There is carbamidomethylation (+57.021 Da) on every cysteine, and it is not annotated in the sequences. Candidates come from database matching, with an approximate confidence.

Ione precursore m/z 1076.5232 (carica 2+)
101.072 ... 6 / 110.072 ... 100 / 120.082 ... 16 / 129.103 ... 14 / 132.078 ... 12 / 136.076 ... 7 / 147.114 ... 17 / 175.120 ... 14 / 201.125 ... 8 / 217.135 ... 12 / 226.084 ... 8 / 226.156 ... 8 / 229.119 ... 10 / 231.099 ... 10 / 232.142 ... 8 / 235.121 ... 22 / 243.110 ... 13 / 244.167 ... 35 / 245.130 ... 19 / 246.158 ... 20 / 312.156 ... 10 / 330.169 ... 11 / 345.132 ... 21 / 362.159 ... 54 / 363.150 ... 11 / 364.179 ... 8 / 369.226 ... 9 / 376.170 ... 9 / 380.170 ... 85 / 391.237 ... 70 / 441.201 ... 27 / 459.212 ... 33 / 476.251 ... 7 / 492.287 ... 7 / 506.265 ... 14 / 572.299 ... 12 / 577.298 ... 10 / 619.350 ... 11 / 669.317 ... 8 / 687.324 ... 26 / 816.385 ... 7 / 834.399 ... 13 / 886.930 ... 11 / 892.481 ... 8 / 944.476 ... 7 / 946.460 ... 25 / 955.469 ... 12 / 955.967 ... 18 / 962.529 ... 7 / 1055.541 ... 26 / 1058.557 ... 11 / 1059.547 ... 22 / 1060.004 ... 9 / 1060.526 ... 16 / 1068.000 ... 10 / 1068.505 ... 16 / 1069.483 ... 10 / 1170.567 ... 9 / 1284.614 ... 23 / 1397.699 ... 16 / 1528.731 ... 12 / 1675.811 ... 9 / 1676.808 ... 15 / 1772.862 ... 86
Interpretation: NQHPFMLNDYTTLTTEAR
Certainty: probable, 90%
Formula: C93H142N26O31S; Theoretical neutral mass: 2151.0055 Da; Intensity explained: 62%; Bond coverage: 13 of 17; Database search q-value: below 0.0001; Observed mass: 2151.032 Da; Order not fixed by the main ion series: N1-Q2, T11-L13, T15-E16
Fragment matches: immonium Q at 101.072; immonium H at 110.072; immonium F at 120.082; immonium Y at 136.076; y1+ at 175.120; int. PF-CO at 217.135; b2-NH3+ at 226.084; int. TE at 231.099; int. HP at 235.121; b2+ at 243.110; int. PF at 245.130; y2+ at 246.158; b3-H2O+ at 362.159; int. PFM at 376.170; b3+ at 380.170; b4-H2O+ at 459.212; y4+ at 476.251; y5+ at 577.298; y15++ at 886.930; y8+ at 892.481; y16-H2O++ at 946.460; y16++ at 955.469; y16++ iso1 at 955.967; y9+ at 1055.541; parent-NH3++ at 1068.000; parent-NH3++ iso1 at 1068.505; y10+ at 1170.567; y11+ at 1284.614; y12+ at 1397.699; y13+ at 1528.731; y14+ at 1675.811; y14+ iso1 at 1676.808; y15+ at 1772.862

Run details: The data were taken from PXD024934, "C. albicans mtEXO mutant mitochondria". Species of origin: Candida albicans. The proteins had been digested by trypsin. For these measurements the instrument was LTQ Orbitrap Elite and fragmentation was done by HCD.